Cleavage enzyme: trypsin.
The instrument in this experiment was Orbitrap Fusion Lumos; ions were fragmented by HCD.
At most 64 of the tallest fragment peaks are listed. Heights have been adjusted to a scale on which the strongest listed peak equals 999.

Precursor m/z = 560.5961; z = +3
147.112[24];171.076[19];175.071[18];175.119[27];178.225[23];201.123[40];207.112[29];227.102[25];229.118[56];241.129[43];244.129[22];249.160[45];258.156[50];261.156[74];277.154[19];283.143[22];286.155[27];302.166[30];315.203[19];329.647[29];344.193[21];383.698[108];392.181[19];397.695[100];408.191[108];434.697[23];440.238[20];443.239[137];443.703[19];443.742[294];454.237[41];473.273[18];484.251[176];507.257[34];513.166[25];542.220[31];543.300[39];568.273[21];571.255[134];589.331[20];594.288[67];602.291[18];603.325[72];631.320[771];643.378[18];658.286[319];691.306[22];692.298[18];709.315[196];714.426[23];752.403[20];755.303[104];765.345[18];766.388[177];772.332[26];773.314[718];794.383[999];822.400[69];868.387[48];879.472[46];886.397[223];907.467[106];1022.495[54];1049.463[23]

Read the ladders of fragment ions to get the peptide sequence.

Precursor record: m/z 560.5961 | charge 3+ | neutral mass 1678.766 Da.

Reading from the C-terminal end, the y series starts at water plus a proton (19.018):
y1 147.112: +128.094 = K
y2 261.156: +114.044 = N
y3 408.191: +147.035 = M(+15.99)
y4 571.255: +163.064 = Y
y5 658.286: +87.031 = S
y6 773.314: +115.028 = possibly D
y7 886.397: +113.083 = L/I
y8 1049.463: +163.066 = Y
From the last y ion to the whole peptide (MH+): 630.31 = a gap that this step does not resolve

From the N-terminus, the b series, with one proton (1.007) as its origin:
b2 258.156: +257.149 = perhaps E + K, or R + T (order unknown)
b4 484.251: +226.095 = perhaps E + P (order unknown)
b5 631.320: +147.069 = F
b6 794.383: +163.063 = Y
b7 907.467: +113.084 = L/I
b8 1022.495: +115.028 = possibly D

These singly charged ions give only part of the sequence: [gap 257.149][gap 226.095]FYL[gap 115.028]SYM[Oxidation]NK. Any L could be I.

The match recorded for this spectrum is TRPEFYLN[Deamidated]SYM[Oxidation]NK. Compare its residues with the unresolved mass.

TR weighs 257.149, for the gap of 257.149.
PE weighs 226.095, for the gap of 226.095.
N[Deamidated] weighs 115.027, for the gap of 115.028.
Its calculated mass is 1678.766 Da, and the precursor gives 1678.766.

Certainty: 99%
Fragment ions:
794.38: b6
631.32: b5
773.31: y6
658.29: y5
886.40: y7
709.32: y6-CH4SO
766.39: a6
484.25: b4
571.26: y4
408.19: y3
907.47: b7
755.30: y6-H2O
397.70: b6 2+
261.16: y2
603.33: a5
822.40: y7-CH4SO
594.29: y5-CH4SO
229.12: internal LN[Deamidated]
1022.50: b8
258.16: b2
868.39: y7-H2O
879.47: a7
249.16: internal YL-CO
241.13: b2-NH3
454.24: b7 2+
201.12: internal LN[Deamidated]-CO
507.26: y4-CH4SO
329.65: y5 2+
513.17: internal N[Deamidated]SYM[Oxidation]
227.10: internal PE
147.11: y1
1049.46: y8
434.70: y7-H2O 2+
244.13: y2-NH3
344.19: y3-CH4SO
443.70: y7 2+
277.15: internal YL
392.18: internal YLN[Deamidated]
765.35: internal PEFYLN[Deamidated]